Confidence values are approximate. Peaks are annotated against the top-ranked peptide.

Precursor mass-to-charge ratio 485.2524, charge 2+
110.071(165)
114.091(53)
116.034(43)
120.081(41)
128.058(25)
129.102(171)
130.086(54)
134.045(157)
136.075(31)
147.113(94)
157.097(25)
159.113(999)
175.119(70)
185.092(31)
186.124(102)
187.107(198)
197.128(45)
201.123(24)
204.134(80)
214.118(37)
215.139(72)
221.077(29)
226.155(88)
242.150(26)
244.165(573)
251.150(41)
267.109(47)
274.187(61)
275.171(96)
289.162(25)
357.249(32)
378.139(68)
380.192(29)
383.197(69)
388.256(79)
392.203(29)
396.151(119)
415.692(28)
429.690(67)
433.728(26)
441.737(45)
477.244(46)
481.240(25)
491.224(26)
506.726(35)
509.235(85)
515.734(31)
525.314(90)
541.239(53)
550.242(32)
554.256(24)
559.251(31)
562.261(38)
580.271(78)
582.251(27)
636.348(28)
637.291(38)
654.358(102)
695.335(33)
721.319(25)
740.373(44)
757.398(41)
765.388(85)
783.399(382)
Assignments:
147.113 → y1
204.134 → y2
275.171 → y3
388.256 → y4
525.314 → y5
654.358 → y6
783.399 → y7
392.203 → y7^2+
441.737 → y8^2+
187.107 → b2
582.251 → b5
695.335 → b6
129.102 → y1-18
130.086 → y1-17
186.124 → y2-18
636.348 → y6-18
765.388 → y7-18
383.197 → y7-18^2+
159.113 → a2
554.256 → a5
242.150 → internal LAG
251.150 → internal HL
267.109 → internal EH
378.139 → internal EEH-18
380.192 → internal EHL
396.151 → internal EEH
509.235 → internal EEHL
110.071 → imm(H)
Interpretation: SVEEHLAGK (99%)
Modified residues: none | Elemental formula: C41H68N12O15 | Mass error: -2.5 ppm | Bond coverage: 8 of 8 | Neutral mass: 968.490 Da

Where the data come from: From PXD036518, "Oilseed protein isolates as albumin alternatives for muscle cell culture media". Sample conditions: organism: Brassica napus; material: rapeseed protein isolate; extract: alkaline extraction, acid precipitation, soluble at pH 7.2, ultrafiltration 3 kDa. The protease here was trypsin. The instrument was Orbitrap Exploris 480, and the fragmentation method was HCD.